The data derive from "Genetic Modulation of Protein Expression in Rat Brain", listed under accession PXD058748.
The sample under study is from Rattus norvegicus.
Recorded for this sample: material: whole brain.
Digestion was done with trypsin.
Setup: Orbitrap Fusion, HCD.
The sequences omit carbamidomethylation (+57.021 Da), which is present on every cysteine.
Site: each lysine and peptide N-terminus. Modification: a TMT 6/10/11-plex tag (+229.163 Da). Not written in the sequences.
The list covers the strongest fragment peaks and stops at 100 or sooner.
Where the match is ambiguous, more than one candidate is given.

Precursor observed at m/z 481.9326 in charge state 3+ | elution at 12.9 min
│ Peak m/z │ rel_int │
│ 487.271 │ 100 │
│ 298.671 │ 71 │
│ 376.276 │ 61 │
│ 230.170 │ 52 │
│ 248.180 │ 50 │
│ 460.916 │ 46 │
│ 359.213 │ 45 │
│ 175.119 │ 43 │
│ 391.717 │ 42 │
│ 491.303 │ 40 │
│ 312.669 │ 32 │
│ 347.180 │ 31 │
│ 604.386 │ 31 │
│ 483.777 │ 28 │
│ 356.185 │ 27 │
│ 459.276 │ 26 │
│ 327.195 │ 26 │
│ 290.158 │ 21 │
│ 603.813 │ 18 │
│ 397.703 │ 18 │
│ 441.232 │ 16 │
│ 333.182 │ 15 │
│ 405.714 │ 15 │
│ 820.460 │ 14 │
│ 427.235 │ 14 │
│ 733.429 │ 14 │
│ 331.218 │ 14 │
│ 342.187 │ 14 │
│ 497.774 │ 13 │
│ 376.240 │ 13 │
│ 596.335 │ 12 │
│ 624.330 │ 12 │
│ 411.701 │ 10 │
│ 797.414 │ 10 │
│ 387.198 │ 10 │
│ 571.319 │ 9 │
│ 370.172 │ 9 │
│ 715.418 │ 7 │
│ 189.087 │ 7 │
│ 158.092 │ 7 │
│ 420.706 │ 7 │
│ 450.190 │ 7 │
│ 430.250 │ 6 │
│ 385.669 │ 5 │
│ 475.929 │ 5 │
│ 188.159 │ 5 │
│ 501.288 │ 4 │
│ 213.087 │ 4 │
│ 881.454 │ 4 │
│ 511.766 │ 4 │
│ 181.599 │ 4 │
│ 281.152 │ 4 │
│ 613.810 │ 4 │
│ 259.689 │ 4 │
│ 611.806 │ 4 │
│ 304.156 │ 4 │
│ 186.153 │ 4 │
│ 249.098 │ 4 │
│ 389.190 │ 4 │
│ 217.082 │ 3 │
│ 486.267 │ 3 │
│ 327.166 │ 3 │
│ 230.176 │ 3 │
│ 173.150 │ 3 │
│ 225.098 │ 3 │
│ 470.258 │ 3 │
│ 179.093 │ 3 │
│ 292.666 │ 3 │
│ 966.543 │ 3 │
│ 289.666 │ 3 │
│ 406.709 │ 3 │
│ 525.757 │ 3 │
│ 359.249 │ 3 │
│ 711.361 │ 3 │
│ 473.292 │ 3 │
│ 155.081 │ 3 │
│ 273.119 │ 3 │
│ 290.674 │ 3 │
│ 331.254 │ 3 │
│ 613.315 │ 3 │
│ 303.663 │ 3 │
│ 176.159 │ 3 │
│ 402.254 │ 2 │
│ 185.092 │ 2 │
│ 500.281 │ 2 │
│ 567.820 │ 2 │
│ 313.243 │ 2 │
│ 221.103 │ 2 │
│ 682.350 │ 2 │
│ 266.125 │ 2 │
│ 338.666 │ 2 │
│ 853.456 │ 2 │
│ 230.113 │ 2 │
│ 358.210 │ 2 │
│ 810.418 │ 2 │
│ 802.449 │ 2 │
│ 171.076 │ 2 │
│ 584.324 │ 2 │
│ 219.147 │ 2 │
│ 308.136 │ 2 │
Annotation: 376.276 (y(1)) | 491.303 (y(2)) | 604.386 (y(3)) | 733.429 (y(4)) | 820.460 (y(5)) | 359.213 (b(1)) | 487.271 (b(2)) | 624.330 (b(3)) | 312.669 (b(3)++) | 711.361 (b(4)) | 356.185 (b(4)++) | 420.706 (b(5)++) | 359.249 (y(1)-NH3) | 473.292 (y(2)-H2O) | 715.418 (y(4)-H2O) | 358.210 (y(4)-H2O++) | 802.449 (y(5)-H2O) | 470.258 (y(6)-H2O++) | 303.663 (b(3)-H2O++) | 304.156 (b(3)-NH3++) | 347.180 (b(4)-H2O++) | 411.701 (b(5)-H2O++) | 525.757 (b(7)-H2O++) | 331.218 (a(1)) | 459.276 (a(2)) | 596.335 (a(3)) | 475.929 (prec-H2O+++) | 189.087 (SE-CO internal) | 217.082 (SE internal) | 225.098 (HS internal) | 266.125 (QH internal) | 230.170 (intact tag)
Proposed peptide: EQHSELDK [99%]
Modified residues: only the fixed ones; Monoisotopic mass: 1442.7771 Da; Error: -0.8 ppm; Share of listed intensity explained: 47%; Bond coverage: 7 of 7